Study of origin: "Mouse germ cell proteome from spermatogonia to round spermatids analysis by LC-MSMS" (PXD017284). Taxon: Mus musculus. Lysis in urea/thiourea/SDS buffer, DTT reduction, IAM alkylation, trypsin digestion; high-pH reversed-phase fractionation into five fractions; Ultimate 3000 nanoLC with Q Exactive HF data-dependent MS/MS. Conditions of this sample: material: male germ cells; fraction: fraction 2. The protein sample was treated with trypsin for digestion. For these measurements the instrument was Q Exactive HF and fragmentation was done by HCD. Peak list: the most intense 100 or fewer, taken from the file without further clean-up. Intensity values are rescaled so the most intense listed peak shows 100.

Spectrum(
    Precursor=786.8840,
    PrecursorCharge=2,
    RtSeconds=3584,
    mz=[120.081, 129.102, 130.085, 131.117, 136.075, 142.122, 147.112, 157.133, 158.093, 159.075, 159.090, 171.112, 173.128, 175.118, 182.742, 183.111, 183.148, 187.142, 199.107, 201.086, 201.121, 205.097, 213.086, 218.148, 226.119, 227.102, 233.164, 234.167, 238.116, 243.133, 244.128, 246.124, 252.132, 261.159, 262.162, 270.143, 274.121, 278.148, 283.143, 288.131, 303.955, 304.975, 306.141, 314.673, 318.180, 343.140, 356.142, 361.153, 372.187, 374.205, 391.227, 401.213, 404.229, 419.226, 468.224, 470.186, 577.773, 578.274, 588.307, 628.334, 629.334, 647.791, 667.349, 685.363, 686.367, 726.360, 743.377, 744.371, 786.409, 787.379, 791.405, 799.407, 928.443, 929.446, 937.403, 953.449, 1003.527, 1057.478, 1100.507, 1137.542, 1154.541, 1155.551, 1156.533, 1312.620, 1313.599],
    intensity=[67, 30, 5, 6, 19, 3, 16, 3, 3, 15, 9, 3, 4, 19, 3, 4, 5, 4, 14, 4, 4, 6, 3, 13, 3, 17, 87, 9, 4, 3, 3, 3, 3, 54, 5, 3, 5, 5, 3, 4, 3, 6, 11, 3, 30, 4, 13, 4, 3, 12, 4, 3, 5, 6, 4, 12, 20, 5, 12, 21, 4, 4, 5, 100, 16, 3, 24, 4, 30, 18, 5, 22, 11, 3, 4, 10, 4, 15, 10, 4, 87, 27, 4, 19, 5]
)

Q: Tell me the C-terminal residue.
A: Lysine, written K.

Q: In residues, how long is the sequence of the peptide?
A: 14 residues in total.

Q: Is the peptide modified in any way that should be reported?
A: None to report.

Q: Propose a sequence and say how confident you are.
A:
1) IFGTPEENPPSWAK (very high, 99%)

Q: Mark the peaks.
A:
120.081 immonium F
129.102 y1-H2O
130.085 y1-NH3
147.112 y1
159.075 internal-GT
159.090 immonium W
171.112 internal-TP-CO
199.107 internal-TP
201.121 y2-NH3
205.097 internal-FG
218.148 y2
227.102 internal-PE
233.164 a2
234.167 a2 13C
261.159 b2
262.162 b2 13C
288.131 internal-FGT-H2O
306.141 internal-FGT
318.180 b3
356.142 internal-PEE
401.213 b4-H2O
404.229 y3
419.226 b4
468.224 internal-PPSW
470.186 internal-PEEN
577.773 y10^2+
578.274 y10^2+ 13C
588.307 y5
647.791 y12-H2O^2+
667.349 y6-H2O
685.363 y6
686.367 y6 13C
799.407 y7
928.443 y8
929.446 y8 13C
1057.478 y9
1154.541 y10
1155.551 y10 13C
1312.620 y12

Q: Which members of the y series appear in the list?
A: y1, y2, y3, y5, y6, y7, y8, y9, y10 and y12.

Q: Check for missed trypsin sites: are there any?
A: Missed sites: 0.